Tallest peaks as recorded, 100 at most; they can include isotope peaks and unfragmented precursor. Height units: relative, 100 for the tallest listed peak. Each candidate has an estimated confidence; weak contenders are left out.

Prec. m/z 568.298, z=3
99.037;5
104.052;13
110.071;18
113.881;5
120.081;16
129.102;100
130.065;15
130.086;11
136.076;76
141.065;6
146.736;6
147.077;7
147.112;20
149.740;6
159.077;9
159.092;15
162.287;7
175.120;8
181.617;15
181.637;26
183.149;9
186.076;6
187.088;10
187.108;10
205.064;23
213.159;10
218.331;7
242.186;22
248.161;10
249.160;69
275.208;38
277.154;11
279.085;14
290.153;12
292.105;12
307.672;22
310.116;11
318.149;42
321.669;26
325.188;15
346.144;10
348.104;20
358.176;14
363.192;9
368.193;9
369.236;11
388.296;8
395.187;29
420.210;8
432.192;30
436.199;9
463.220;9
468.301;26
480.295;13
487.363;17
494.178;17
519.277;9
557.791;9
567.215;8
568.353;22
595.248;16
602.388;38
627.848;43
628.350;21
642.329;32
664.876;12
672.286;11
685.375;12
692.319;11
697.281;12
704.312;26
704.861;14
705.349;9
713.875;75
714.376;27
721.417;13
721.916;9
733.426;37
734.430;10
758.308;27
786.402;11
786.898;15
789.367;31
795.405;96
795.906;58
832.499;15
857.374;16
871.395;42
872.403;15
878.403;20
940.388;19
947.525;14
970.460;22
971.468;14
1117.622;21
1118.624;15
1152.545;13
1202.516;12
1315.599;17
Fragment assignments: 147.11 y1, 275.21 y2, 388.30 y3, 487.36 y4, 602.39 y5, 733.43 y6, 832.50 y7, 947.53 y8, 1117.62 y10, 627.85 y11^2, 713.88 y13^2, 795.41 y14^2, 277.15 b2, 871.40 b8, 436.20 b8^2, 970.46 b9, 1315.60 b12, 129.10 y1-H2O, 130.09 y1-NH3, 704.86 y13-H2O^2, 705.35 y13-NH3^2, 786.40 y14-H2O^2, 786.90 y14-NH3^2, 249.16 a2, 213.16 int. VL, 242.19 int. LK, 310.12 int. GDH, 346.14 int. DVM, 104.05 imm(M), 110.07 imm(H), 136.08 imm(Y), 628.35 y11^2 isotope, 714.38 y13^2 isotope, 734.43 y6 isotope, 795.91 y14^2 isotope, 872.40 b8 isotope, 971.47 b9 isotope, 1118.62 y10 isotope
Matches:
* LYGDHGLDVMDVLKK (confidence 0.99)
PTMs: none
Elemental formula: C76H123N19O23S
Calculated mass: 1701.8760 Da
Matched intensity: 54%
Cleavages seen: 12 of 14
Observed mass: 1701.872 Da
Order taken from the database: G3-D4, G6-L7

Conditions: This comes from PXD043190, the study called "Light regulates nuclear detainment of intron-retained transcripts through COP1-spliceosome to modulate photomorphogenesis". Organism(s): Arabidopsis thaliana. The protein sample was treated with trypsin for digestion. The peptide ions were fragmented by HCD; the mass spectrometer was Orbitrap Fusion.